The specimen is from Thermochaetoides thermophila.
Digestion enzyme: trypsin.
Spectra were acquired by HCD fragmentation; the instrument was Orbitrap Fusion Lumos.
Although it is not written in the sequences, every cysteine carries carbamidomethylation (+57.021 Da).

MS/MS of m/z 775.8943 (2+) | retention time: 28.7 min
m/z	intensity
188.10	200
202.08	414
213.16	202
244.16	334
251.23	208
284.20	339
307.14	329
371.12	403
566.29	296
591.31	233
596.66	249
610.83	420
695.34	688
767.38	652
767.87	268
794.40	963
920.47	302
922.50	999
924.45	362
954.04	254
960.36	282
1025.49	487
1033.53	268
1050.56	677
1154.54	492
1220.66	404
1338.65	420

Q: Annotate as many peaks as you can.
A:
922.50	y7
794.40	y6
695.34	y5
1050.56	y8
767.38	precursor-NH3(2+)
610.83	y10(2+)
202.08	b2
1220.66	y10
371.12	b4-NH3
566.29	y4
1033.53	y8-NH3

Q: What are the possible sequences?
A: SNEGLQKVEVYER [99%]